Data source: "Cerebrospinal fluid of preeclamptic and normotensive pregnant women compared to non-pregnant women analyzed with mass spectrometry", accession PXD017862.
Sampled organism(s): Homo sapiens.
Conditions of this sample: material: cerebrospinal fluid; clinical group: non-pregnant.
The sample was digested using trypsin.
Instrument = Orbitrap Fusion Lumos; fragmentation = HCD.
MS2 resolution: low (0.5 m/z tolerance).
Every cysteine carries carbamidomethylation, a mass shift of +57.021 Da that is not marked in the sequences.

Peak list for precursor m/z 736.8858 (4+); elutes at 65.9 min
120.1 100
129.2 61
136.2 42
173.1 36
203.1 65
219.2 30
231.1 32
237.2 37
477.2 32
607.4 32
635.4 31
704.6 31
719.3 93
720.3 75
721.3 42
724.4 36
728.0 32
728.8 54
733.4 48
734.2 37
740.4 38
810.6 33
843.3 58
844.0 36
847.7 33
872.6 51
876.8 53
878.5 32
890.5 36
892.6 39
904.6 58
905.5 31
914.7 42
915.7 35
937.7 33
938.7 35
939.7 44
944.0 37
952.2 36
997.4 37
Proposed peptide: MVVSMTLGLHPWIANIDDTQYLAAKR isolated at M+1 [moderate, 65%]
Peak identities:
740.4: y13^2
843.3: y22^3
231.1: b2
733.4: b13^2
997.4: b18^2
203.1: a2
136.2: Imm-Y